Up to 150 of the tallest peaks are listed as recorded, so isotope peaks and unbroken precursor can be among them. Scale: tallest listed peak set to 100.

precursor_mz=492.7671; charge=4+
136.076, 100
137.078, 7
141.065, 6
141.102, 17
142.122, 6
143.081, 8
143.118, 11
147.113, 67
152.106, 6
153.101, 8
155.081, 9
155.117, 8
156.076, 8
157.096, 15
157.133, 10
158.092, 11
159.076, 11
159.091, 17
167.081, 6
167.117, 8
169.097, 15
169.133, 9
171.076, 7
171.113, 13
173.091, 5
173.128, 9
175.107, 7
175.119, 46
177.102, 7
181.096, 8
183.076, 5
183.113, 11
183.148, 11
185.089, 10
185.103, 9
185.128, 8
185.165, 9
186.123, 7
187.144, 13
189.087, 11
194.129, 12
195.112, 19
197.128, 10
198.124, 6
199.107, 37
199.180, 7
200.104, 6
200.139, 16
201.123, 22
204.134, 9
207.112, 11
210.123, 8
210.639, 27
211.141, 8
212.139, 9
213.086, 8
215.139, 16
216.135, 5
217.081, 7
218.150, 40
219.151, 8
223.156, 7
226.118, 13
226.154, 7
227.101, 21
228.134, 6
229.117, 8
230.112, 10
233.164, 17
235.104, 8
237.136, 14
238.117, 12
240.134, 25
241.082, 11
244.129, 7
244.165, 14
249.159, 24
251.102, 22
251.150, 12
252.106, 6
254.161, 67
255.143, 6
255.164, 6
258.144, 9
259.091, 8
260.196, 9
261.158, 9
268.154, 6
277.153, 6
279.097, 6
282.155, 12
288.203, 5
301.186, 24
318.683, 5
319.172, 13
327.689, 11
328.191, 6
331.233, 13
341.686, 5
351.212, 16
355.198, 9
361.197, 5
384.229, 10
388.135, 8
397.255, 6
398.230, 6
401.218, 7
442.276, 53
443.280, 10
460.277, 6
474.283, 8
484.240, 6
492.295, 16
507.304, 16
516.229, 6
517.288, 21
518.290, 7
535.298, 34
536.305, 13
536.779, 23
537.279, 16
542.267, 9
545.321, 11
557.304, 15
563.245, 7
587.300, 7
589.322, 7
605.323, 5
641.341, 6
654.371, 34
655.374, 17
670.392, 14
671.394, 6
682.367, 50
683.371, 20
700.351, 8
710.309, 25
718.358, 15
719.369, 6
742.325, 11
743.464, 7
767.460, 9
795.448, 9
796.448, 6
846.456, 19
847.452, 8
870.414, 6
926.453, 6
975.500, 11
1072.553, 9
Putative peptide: PRPPSFLTPEKEEEIAK (very strong)
Elemental formula: C89H142N22O28
Matched intensity: 34%
Cleavages seen: 14 of 16
Interpreted peaks:
  147.113 y1
  200.139 y2-H2O
  201.123 y2-NH3
  218.150 y2
  219.151 y2 13C
  237.136 b2-NH3
  254.161 b2
  255.164 b2 13C
  268.154 b5++
  331.233 y3
  341.686 b6++
  351.212 b3
  355.198 int PEK
  388.135 int EEE
  398.230 b7++
  460.277 y4
  484.240 int PEKE
  507.304 a5
  516.229 int EKEE
  517.288 b5-H2O
  518.290 b5-H2O 13C
  535.298 b5
  536.305 b5 13C
  536.779 y9++
  537.279 y9++ 13C
  587.300 y10++
  589.322 y5
  654.371 a6
  655.374 a6 13C
  682.367 b6
  683.371 b6 13C
  700.351 y6-H2O
  718.358 y6
  742.325 int PEKEEE
  767.460 a7
  795.448 b7
  796.448 b7 13C
  846.456 y7
  975.500 y8
  1072.553 y9

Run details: The protease here was trypsin. The fragmentation method was HCD.